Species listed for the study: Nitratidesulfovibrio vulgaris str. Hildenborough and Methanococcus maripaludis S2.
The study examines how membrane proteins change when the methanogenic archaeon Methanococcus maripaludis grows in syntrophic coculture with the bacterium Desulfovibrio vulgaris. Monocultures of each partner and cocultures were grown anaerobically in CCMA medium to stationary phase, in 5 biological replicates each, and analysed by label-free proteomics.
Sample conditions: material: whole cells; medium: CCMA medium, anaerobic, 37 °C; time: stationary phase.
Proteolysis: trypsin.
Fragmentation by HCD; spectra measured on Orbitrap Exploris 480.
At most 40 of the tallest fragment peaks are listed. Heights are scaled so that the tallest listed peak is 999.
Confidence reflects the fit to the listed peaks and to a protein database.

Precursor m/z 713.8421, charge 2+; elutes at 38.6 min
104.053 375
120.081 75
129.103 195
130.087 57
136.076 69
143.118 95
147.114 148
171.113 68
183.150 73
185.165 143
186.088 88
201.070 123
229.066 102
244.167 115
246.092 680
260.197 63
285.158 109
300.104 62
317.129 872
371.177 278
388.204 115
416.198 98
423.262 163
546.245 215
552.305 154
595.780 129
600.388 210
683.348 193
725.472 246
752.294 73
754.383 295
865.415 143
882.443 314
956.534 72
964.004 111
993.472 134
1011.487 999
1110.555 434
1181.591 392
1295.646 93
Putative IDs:
- MNAVEQAMEYIK (99%)
Formula: C61H99N15O20S2
Calculated monoisotopic mass: 1425.6632 Da
Mass error: +4.5 ppm
Share of listed intensity explained: 78%
Protein: Glutamine synthetase (glnA, O59648)
Protein's organism: Methanococcus maripaludis
Residues whose order the peaks leave open: none
Annotated peaks: 104.053 (imm M); 129.103 (y1-H2O); 130.087 (y1-NH3); 136.076 (imm Y); 143.118 (internal AV-CO); 147.114 (y1); 171.113 (internal AV); 186.088 (internal NA); 229.066 (b2-NH3); 246.092 (b2); 260.197 (y2); 285.158 (internal NAV); 300.104 (b3-NH3); 317.129 (b3); 388.204 (a4); 416.198 (b4); 423.262 (y3); 552.305 (y4); 683.348 (y5); 754.383 (y6); 865.415 (y7-NH3); 882.443 (y7); 993.472 (y8-H2O); 1011.487 (y8); 1110.555 (y9); 1181.591 (y10); 1295.646 (y11)